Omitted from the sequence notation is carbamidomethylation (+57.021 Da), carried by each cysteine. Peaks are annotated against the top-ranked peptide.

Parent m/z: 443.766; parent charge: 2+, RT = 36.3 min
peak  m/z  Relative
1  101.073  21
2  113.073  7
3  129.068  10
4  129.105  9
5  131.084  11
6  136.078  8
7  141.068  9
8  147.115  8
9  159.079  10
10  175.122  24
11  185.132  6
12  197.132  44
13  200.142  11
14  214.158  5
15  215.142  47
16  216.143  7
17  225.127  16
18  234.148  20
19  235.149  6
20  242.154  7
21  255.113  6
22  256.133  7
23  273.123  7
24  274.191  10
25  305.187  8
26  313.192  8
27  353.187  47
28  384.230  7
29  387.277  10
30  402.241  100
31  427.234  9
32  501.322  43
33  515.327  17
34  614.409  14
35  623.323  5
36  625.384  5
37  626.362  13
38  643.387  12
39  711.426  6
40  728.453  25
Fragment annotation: y(1) 175.122, y(2) 274.191, y(3) 387.277, y(4) 501.322, y(5) 614.409, y(6) 728.453, b(2) 159.079, b(3) 273.123, y(6)-NH3 711.426, b(2)-H2O 141.068, b(3)-H2O 255.113, a(2) 131.084
Leading candidate: GTNINIVR (prob. 0.99)
PTMs: none | Calculated mass: 885.5032 Da | Matched intensity: 27% | Bond coverage: 6 of 7 | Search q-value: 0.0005 | Organism: Brochothrix thermosphacta
Apparently also in the isolation window: EIQIPASK [z=2] - y(1) 147.115, y(2) 234.148, y(3) 305.187, y(4) 402.241, y(5) 515.327, y(6) 643.387

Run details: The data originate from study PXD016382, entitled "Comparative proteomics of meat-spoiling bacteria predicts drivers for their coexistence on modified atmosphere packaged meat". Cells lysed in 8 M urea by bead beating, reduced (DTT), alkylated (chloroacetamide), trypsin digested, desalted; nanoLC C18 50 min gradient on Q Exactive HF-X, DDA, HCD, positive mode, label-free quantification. Recorded for this sample: material: bacterial cells; medium: meat simulation medium; time: exponential growth phase. Cleaved with trypsin. Instrument: Q Exactive HF-X, HCD.